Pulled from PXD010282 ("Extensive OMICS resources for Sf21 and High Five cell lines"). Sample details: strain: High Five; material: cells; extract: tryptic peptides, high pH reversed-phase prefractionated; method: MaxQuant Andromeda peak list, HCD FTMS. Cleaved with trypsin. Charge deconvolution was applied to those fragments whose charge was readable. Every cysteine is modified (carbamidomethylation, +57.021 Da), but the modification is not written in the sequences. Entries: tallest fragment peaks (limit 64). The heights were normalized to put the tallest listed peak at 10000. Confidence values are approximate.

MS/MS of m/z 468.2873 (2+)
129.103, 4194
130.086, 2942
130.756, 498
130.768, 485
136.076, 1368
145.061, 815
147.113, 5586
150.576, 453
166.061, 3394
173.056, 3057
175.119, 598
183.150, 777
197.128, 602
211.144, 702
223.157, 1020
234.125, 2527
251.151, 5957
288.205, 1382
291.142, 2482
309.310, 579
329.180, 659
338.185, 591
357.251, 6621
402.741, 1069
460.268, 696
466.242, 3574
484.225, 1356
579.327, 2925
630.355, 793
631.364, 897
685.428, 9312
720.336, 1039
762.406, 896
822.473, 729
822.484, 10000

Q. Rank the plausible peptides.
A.
#1 LHSQIPIK, firm

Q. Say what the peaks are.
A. 129.103 -> y_1-H2O, 130.086 -> y_1-NH3, 147.113 -> y_1, 183.150 -> internal-IP-CO, 211.144 -> internal-IP, 223.157 -> a_2, 251.151 -> b_2, 329.180 -> internal-SQI, 338.185 -> b_3, 357.251 -> y_3, 402.741 -> y_7-H2O++, 466.242 -> b_4, 579.327 -> b_5, 685.428 -> y_6, 822.484 -> y_7